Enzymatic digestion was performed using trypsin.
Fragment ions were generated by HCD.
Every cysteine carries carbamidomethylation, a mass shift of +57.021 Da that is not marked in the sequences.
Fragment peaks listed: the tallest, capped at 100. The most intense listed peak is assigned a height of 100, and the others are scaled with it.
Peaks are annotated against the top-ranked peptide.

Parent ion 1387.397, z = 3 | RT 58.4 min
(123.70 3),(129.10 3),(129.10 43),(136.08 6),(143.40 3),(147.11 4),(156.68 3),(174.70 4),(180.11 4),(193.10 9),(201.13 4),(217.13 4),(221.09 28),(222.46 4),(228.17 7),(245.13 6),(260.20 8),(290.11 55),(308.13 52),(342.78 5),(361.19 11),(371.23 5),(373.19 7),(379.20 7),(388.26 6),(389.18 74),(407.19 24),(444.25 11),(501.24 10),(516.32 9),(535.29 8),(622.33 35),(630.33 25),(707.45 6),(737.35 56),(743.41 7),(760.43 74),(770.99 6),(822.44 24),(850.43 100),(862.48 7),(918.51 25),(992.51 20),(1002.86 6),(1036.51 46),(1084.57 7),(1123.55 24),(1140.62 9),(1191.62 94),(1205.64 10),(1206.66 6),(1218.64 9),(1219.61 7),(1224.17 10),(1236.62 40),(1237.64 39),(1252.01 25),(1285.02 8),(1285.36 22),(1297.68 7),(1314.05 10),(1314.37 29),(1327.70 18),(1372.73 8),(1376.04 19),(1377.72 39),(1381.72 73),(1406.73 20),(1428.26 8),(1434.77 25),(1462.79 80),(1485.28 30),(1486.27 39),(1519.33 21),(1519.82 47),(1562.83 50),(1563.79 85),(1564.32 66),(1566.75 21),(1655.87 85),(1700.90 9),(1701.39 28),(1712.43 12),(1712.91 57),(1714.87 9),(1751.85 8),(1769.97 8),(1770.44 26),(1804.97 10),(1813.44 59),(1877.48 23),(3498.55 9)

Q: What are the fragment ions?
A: 147.11 y(1); 260.20 y(2); 388.26 y(3); 516.32 y(4); 760.43 y(6); 918.51 y(8); 1191.62 y(10); 1566.75 y(13); 1140.62 y(19)++; 1377.72 y(23)++; 1462.79 y(25)++; 1519.33 y(26)++; 1562.83 y(27)++; 1655.87 y(28)++; 1712.43 y(29)++; 1813.44 y(31)++; 1877.48 y(32)++; 1285.02 y(33)+++; 221.09 b(2); 308.13 b(3); 407.19 b(4); 535.29 b(5); 622.33 b(6); 737.35 b(7); 850.43 b(8); 1036.51 b(9); 1123.55 b(10); 1236.62 b(11); 1406.73 b(13); 1224.17 b(22)++; 1297.68 b(23)++; 1485.28 b(26)++; 129.10 y(1)-H2O; 371.23 y(3)-NH3; 743.41 y(6)-NH3; 290.11 b(3)-H2O; 389.18 b(4)-H2O; 1219.61 b(11)-NH3; 1519.82 b(27)-H2O++; 193.10 a(2); 379.20 a(4); 822.44 a(8); 1381.72 prec-NH3+++; 201.13 SL internal; 217.13 FP-CO internal; 228.17 VK internal; 245.13 FP internal; 373.19 PFQ internal; 444.25 KSDI internal; 501.24 PFQQ internal; 136.08 Imm-Y; 1285.36 y(33)+++ isotope

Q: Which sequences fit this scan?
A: GYSVKSDIWSLGITMIELAILRFPYDSWGTPFQQLK
Probability correct: 99%